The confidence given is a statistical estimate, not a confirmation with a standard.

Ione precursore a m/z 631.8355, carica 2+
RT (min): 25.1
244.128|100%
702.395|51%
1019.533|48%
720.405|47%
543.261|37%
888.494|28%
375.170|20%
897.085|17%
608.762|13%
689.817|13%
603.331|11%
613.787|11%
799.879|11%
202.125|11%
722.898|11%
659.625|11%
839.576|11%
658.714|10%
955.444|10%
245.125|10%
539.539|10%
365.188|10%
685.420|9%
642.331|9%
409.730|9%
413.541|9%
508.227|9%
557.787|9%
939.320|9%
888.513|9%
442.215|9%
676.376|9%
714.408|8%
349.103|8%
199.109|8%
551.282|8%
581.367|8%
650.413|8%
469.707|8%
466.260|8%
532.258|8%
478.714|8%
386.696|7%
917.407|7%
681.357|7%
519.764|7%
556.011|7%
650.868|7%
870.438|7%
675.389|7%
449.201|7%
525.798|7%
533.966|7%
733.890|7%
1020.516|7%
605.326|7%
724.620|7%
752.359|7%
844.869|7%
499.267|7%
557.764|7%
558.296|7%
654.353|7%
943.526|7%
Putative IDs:
* HTPIATVPAMPQ 90%
Modifications: none
Molecular formula: C56H91N15O16S
Error: +6.0 ppm
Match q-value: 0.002
Protein: Ribosome-binding protein 1 (Rrbp1, Q99PL5)
Location: 118-129
Order not shown by the fragments: H1-T6, P8-A9, P11-Q12
Assignments: 244.13 [y2]; 375.17 [y3]; 543.26 [y5]; 642.33 [y6]; 720.41 [b7]; 888.49 [b9]; 1019.53 [b10]; 603.33 [b6-H2O]; 702.40 [b7-H2O]; 199.11 [int TP]

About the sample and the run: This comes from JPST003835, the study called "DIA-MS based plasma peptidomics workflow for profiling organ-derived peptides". Species of origin: Mus musculus. Sample conditions: material: pancreas; extract: endogenous peptide extract. Undigested sample; no protease applied. The experiment used timsTOF HT as its mass spectrometer.